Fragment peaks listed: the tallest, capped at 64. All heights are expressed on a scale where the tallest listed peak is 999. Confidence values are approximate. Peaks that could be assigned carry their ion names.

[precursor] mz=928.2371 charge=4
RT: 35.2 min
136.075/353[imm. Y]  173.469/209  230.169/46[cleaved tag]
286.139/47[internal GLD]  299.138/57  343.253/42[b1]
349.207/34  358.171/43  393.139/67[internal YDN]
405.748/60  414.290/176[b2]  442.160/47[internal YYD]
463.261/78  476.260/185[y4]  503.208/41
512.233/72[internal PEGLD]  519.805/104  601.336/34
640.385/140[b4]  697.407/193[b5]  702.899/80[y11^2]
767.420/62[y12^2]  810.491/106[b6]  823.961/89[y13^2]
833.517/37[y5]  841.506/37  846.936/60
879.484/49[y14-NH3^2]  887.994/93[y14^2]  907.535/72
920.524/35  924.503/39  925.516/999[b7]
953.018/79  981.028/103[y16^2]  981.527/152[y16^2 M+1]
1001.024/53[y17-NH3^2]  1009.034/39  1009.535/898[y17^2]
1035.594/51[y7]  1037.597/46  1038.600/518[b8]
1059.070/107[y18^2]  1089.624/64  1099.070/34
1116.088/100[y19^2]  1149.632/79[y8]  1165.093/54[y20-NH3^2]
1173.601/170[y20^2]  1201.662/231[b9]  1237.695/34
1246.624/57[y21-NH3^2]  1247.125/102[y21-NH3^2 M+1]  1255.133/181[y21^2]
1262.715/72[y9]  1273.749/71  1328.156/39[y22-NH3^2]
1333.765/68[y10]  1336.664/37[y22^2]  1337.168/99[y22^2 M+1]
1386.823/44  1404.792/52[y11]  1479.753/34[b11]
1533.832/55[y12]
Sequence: [TMT6plex]-LAPEGLDIYYDNVGGEQLEAALNAMK[TMT6plex]PFGR
ID confidence: 99%
Other candidates: none
Formula: C161[13C]8H263N39[15N]2O50S
Precursor mass error: -0.9 ppm
Intensity explained: 83%
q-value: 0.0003
Protein match: Dehydrogenase FUB6 (CTHT_0049510, G0SBA4)
Organism: Chaetomium thermophilum

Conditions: This sample is of Thermochaetoides thermophila origin. Conditions of this sample: strain: CGMCC 3.17990; material: mycelium; medium: CCM medium; time: 3 days growth; temperature: 30, 50 and 55 °C mixed in one TMT set; fraction: 11. Protein digestion was performed with trypsin. Instrument and fragmentation method: Q Exactive Plus, HCD.